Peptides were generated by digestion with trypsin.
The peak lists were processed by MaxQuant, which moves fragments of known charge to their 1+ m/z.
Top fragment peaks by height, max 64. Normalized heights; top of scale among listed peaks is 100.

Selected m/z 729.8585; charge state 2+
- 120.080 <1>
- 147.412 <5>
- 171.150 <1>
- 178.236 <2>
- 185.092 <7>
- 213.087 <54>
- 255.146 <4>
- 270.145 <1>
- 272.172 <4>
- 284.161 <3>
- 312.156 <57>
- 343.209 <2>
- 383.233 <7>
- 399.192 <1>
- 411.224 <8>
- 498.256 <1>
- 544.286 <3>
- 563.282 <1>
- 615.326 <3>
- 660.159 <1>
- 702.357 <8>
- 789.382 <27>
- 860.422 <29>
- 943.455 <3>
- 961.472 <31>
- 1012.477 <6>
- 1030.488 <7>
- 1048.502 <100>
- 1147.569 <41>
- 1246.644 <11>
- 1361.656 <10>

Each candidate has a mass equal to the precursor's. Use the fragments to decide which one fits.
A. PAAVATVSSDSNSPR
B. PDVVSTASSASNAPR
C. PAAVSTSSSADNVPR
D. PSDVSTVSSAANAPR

Answer: B

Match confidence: good
Peaks accounted for:
  185.092 a2+
  213.087 b2+
  255.146 y2-NH3+
  272.172 y2+
  284.161 a3+
  312.156 b3+
  343.209 y3+
  411.224 b4+
  498.256 b5+
  544.286 y5+
  615.326 y6+
  702.357 y7+
  789.382 y8+
  860.422 y9+
  943.455 y10-H2O+
  961.472 y10+
  1030.488 y11-H2O+
  1048.502 y11+
  1147.569 y12+
  1246.644 y13+
  1361.656 y14+